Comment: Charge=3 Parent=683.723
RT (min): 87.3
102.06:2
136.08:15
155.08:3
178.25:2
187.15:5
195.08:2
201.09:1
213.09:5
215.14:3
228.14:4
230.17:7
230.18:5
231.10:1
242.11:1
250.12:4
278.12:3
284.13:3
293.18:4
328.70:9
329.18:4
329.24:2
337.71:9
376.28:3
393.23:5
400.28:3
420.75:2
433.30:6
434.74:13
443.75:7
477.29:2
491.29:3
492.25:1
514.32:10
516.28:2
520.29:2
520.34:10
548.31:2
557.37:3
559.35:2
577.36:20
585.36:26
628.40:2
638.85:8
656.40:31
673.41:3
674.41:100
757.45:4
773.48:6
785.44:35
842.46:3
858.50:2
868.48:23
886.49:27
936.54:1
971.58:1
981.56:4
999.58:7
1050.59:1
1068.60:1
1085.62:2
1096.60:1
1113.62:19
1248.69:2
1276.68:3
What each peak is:
| m/z | ion |
|---|---|
| 376.28 | y1 +K(+229.16) |
| 433.30 | y2 +G |
| 520.34 | y3 +S |
| 577.36 | y4 +G |
| 674.41 | y5 +P |
| 337.71 | y5^2+ |
| 773.48 | y6 +V |
| 936.54 | y7 +Y |
| 1050.59 | y8 +N |
| 329.24 | b1 +(+229.16)-V |
| 400.28 | b2 +A |
| 514.32 | b3 +N |
| 585.36 | b4 +A |
| 656.40 | b5 +A |
| 785.44 | b6 +E |
| 886.49 | b7 +T |
| 999.58 | b8 +L |
| 1113.62 | b9 +N |
| 1276.68 | b10 +Y |
| 559.35 | y4-18 |
| 328.70 | y5-18^2+ |
| 868.48 | b7-18 |
| 981.56 | b8-18 |
| 1096.60 | b9-17 |
| 557.37 | a4 |
| 628.40 | a5 |
| 757.45 | a6 |
| 858.50 | a7 |
| 971.58 | a8 |
| 1085.62 | a9 |
| 1248.69 | a10 |
| 155.08 | internal-PG |
| 187.15 | internal-TL-28 |
| 201.09 | internal-AE |
| 213.09 | internal-ET-18 |
| 215.14 | internal-TL |
| 228.14 | internal-LN |
| 231.10 | internal-ET |
| 242.11 | internal-PGS |
| 250.12 | internal-NY-28 |
| 278.12 | internal-NY |
| 329.18 | internal-TLN |
| 492.25 | internal-TLNY |
| 102.06 | immonium E |
| 136.08 | immonium Y |
| 230.17 | cleaved tag |
Proposed peptides:
- (+229.16)-VANAAETLNYVPGSGK(+229.16) (confidence 0.99)
Mods: a TMT 6/10/11-plex tag on the N-terminus and a TMT 6/10/11-plex tag on K16
Molecular formula: C85[13C]8H151N21[15N]2O28
Theoretical neutral mass: 2048.1308 Da
Share of listed intensity explained: 86%
Bonds covered: 15 of 15

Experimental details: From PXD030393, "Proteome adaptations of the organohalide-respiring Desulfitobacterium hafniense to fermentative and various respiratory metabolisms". organism=Desulfitobacterium hafniense DCB-2. Enzyme: trypsin. Instrument and fragmentation method: Orbitrap Fusion Lumos, HCD.